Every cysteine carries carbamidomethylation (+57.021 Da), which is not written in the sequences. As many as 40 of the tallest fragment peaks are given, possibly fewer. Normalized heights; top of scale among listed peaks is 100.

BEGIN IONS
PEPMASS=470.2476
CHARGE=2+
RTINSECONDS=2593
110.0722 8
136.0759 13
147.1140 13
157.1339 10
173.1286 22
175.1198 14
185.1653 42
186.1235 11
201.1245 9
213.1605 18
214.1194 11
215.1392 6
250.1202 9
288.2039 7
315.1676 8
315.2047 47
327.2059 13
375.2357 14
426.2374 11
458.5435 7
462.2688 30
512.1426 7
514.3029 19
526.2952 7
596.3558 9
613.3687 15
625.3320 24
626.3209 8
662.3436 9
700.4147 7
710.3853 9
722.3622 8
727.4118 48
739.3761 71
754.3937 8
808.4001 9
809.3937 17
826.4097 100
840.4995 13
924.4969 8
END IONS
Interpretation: ISNYSSLR
How sure: very strong
Not ruled out: none in contention
Modifications: none; Mass error: -1.6 ppm; Intensity explained: 45%; From protein: Twitchin (unc-22, Q23551); Taxon: Caenorhabditis elegans; Neutral mass: 938.481 Da; Order taken from the database: none
Peak annotations:
- Y immonium, 136.0759
- a2, 173.1286
- y1, 175.1198
- b2, 201.1245
- y2, 288.2039
- b3, 315.1676
- y3, 375.2357
- y4, 462.2688
- y5, 625.3320
- y6, 739.3761
- y7-18, 808.4001
- y7, 826.4097
Further peaks fit a co-eluting peptide: VLNVAQPAK, 2+, precursor 470.28. Ions: y1 147.1140, b2 213.1605, y3 315.2047, b3 327.2059, y5 514.3029, y6 613.3687, y7 727.4118, y8 840.4995

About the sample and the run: The sample was sourced from Caenorhabditis elegans. The study asks how two protective Pseudomonas isolates from the natural C. elegans microbiota change the host proteome. Wild-type worms were raised on peptone-free medium plates with lawns of P. lurida MYb11, P. fluorescens MYb115 or the control E. coli OP50, and were harvested as young adults, with four biological replicates per diet. Conditions of this sample: material: whole body; genotype: wild type; treatment: Escherichia coli OP50 (control); time: 12 h post L4 (young adult); medium: peptone-free medium plates. Cleaved with trypsin. The peptide ions were fragmented by HCD; the mass spectrometer was Orbitrap Fusion Lumos.